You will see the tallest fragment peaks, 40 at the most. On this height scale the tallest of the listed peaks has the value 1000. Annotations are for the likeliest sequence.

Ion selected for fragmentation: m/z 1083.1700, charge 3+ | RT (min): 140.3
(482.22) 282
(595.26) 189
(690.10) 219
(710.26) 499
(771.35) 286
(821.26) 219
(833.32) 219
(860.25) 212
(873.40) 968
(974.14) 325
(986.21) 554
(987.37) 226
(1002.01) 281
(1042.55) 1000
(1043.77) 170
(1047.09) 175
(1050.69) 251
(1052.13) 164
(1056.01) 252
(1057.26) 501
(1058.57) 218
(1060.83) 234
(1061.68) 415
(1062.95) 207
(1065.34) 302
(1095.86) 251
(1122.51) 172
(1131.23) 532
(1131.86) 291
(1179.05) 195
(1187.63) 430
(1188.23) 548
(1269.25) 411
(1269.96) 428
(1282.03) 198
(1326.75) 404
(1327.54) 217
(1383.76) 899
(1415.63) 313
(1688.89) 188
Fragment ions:
- 482.22: y3
- 595.26: y4
- 710.26: y5
- 771.35: b11-H2O^2+
- 860.25: b12^2+
- 873.40: y6
- 974.14: b14^2+
- 1095.86: b16^2+
- 1122.51: b17-H2O^2+
- 1131.23: b17^2+
- 1179.05: b18-H2O^2+
- 1188.23: b18^2+
- 1269.96: b19^2+
- 1383.76: b21^2+
- 1415.63: y11
Top hit: [TMT6plex]-HQLVENTDETYC[Carbamidomethyl]IDNEALYDIC[Carbamidomethyl]FR - 90%
Chemical formula: C137[13C]4H212N35[15N]O48S2 | Precursor mass error: +2.5 ppm | Explained intensity: 44% | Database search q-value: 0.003 | Order not fixed by the main ion series: H1-C12, N15-E16, C22-R24

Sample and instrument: Species sampled: Homo sapiens. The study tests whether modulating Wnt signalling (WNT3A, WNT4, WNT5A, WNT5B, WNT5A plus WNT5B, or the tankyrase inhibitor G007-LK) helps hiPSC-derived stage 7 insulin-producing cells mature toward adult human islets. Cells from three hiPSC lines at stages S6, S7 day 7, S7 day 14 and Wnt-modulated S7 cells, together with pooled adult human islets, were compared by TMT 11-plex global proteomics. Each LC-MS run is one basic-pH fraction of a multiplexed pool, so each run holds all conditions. Sample conditions: run type: fraction series; material: hiPSC-derived pancreatic endocrine cells and adult pancreatic islets (mixed in TMT pool); extract: basic pH reversed-phase peptide fraction. Digestion protease: trypsin. The mass spectrometer used was Orbitrap Fusion, with CID as the fragmentation method. The fragment scans are low resolution (about ±0.5 m/z).